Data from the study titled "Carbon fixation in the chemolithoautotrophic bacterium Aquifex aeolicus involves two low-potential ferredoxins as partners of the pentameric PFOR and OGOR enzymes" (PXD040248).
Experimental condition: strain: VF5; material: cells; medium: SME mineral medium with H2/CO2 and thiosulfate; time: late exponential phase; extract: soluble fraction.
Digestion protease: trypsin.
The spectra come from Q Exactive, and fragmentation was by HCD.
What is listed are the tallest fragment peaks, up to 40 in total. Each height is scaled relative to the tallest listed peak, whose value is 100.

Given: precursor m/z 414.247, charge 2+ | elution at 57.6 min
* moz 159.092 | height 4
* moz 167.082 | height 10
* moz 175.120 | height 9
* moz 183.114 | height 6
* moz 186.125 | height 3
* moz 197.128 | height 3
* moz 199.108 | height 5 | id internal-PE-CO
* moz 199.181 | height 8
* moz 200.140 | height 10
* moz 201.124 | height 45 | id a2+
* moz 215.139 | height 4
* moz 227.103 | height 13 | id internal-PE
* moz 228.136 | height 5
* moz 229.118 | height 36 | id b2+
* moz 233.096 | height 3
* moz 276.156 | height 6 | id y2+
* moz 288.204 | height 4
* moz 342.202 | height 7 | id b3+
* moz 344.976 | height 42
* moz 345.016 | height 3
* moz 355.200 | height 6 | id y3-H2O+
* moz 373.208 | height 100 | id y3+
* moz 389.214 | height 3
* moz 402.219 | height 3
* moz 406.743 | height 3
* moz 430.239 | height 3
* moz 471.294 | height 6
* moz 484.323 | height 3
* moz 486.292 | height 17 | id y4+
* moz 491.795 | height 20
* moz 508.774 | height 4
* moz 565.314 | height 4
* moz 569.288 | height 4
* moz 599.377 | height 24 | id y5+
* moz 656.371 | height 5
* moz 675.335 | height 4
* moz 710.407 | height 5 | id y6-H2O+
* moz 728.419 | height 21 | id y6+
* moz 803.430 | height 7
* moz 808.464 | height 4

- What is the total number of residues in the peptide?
  7 residues in total.

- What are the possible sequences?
  VELLPEK, probability 0.99

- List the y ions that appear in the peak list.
  y2, y3, y4, y5 and y6.

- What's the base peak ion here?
  m/z 373.208, ion y3+, the last 3 residues (PEK), charge 1+.